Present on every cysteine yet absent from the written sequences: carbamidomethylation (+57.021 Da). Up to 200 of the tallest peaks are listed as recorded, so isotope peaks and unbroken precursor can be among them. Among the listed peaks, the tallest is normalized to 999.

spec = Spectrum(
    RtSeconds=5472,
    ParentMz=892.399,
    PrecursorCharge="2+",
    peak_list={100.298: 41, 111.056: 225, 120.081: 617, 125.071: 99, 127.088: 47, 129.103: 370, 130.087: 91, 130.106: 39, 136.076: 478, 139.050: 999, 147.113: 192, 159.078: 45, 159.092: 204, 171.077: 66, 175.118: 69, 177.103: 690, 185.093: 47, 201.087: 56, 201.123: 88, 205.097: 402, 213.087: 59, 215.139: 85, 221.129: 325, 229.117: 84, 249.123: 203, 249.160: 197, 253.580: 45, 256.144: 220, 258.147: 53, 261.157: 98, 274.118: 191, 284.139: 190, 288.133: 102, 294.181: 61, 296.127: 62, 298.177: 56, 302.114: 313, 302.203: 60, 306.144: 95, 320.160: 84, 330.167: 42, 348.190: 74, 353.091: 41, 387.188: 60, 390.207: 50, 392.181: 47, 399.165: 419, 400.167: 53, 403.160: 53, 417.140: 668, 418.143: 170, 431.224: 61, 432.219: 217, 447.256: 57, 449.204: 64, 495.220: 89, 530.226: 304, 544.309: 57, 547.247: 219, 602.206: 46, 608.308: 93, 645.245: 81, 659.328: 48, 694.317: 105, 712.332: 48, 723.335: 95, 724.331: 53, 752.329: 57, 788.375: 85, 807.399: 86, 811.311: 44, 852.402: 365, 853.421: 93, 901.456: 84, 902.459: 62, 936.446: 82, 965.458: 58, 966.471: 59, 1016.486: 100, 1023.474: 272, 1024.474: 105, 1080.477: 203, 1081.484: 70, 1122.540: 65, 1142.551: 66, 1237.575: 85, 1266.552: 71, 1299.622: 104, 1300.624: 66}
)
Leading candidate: GFTDPWDLEDLM[+15.9949]NSK (almost certain, 99%)
Modifications: oxidation on M12; Elemental formula: C78H114N18O28S; Share of listed intensity explained: 36%; Backbone bonds with an ion: 10 of 14; Measured neutral mass: 1782.783 Da
Annotation:
immonium F 120.081
y1-H2O 129.103
y1-NH3 130.087
y1-H2O 13C 130.106
y1 147.113
immonium W 159.092
a2 177.103
b2 205.097
b3-H2O 288.133
b3 306.144
y3 348.190
internal DPW 399.165
internal DPW 13C 400.167
b4-H2O 403.160
y4-CH4SO 431.224
y4 495.220
y5-CH4SO 544.309
y5 608.308
y6 723.335
y7-CH4SO 788.375
y8-CH4SO 901.456
y8-CH4SO 13C 902.459
y8 965.458
y9-CH4SO 1016.486
y9 1080.477
y9 13C 1081.484
y10 1266.552
y11-CH4SO 1299.622
y11-CH4SO 13C 1300.624

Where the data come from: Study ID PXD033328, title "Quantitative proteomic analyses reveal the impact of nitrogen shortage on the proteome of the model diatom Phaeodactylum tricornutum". Taxon: Phaeodactylum tricornutum. 20 µg protein stacked in NuPAGE gel, in-gel trypsin digestion, tip-based strong cation exchange into 4 fractions, C18 desalting; nanoLC (Reprosil C18, 140 min gradient) on Q Exactive HF, data-dependent MS/MS. Sample conditions: strain: Pt1 CCMP2561; material: cells; time: 7 days. Digestion: trypsin. The mass spectrometer used was Q Exactive HF, with HCD as the fragmentation method.